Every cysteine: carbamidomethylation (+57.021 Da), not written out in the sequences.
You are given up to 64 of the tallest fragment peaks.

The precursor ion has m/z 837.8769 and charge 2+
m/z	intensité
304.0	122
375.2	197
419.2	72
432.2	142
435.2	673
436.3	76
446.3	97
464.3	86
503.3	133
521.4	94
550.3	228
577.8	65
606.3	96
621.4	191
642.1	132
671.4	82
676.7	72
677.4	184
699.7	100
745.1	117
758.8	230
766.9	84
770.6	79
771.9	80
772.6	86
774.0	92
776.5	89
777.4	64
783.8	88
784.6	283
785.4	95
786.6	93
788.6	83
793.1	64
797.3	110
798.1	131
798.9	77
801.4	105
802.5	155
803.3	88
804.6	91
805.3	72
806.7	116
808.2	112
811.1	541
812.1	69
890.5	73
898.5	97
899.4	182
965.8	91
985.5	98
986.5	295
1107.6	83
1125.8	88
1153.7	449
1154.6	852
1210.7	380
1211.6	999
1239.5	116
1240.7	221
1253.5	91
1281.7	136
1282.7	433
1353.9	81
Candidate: ASYAAGPASN[+0.9840]YADPYR
Estimated confidence: likely
Measured neutral mass: 1673.739 Da
Ions assigned:
ion	m/z
y3+	435.2
b5-H2O+	446.3
b5+	464.3
b6-H2O+	503.3
b6+	521.4
y4+	550.3
y10++	577.8
y11++	606.3
y5+	621.4
y12++	642.1
b8-H2O+	671.4
y13++	677.4
b9+	776.5
y15++	802.5
y7+	899.4
y8+	986.5
b12-H2O+	1107.6
y10+	1154.6
y11+	1211.6
b13+	1240.7
y12+	1282.7

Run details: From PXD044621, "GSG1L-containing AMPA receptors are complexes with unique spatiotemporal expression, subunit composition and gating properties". Taxon: Rattus norvegicus. Recorded for this sample: material: brain membranes; extract: affinity purified protein complexes, in-gel tryptic digest. Peptides were generated by digestion with trypsin. Instrument = LTQ Orbitrap Elite. Fragments were measured at unit resolution, so match them within 0.5 m/z.